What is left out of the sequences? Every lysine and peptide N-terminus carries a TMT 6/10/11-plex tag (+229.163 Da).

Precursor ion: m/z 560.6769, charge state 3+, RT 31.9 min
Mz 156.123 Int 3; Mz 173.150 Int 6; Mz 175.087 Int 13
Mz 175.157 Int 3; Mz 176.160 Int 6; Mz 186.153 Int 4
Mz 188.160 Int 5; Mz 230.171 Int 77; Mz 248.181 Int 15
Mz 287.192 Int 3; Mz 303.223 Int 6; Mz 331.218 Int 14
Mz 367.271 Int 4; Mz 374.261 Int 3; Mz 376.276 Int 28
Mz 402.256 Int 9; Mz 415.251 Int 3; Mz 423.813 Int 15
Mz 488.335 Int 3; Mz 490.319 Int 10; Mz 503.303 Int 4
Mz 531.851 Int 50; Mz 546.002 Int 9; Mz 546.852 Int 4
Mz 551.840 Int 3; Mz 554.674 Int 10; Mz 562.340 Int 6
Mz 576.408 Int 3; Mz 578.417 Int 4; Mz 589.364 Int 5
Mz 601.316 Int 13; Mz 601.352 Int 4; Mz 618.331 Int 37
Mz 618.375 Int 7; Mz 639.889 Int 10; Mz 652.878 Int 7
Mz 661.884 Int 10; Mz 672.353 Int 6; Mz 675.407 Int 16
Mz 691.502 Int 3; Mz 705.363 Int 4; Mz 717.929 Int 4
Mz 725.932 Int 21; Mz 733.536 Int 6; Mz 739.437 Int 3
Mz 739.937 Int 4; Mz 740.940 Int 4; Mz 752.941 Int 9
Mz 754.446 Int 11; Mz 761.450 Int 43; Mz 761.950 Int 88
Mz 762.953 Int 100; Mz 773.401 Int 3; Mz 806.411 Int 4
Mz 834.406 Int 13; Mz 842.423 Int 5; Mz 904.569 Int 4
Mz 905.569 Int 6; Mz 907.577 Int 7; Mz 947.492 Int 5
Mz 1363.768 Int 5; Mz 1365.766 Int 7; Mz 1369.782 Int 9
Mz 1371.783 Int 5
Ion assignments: 376.276: y1, 733.536: y2, 367.271: y2^2+, 423.813: y3^2+, 488.335: y4^2+, 531.851: y5^2+, 589.364: y6^2+, 639.889: y7^2+, 675.407: y8^2+, 331.218: b1, 402.256: b2, 503.303: b3, 618.331: b4, 705.363: b5, 834.406: b6, 947.492: b7, 652.878: b8^2+, 303.223: a1, 374.261: a2, 806.411: a6, 554.674: parent-H2O^3+, 230.171: tag ion
Matches:
#1 TATDSEIKK - 99%
PTMs: only the fixed ones
Mass error: +0.9 ppm
Intensity explained: 41%
Cleavages seen: 8 of 8
Source protein: RH07106p (Dmel\CG3061, Q9VFP0)
Protein's organism: Drosophila melanogaster
Observed mass: 1679.009 Da

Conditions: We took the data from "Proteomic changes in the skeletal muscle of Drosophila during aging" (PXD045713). Organism: Drosophila melanogaster. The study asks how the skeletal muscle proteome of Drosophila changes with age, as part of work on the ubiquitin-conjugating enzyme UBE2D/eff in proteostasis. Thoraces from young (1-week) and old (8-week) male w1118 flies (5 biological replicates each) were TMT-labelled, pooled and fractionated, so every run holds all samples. Sample details: run type: fraction series; strain: w1118; material: thorax (skeletal muscle), male; mixed conditions: age 1 week and 8 weeks; fraction: 14. For digestion, trypsin was used. Mass spectrometer: Orbitrap Fusion. Fragmentation method: HCD.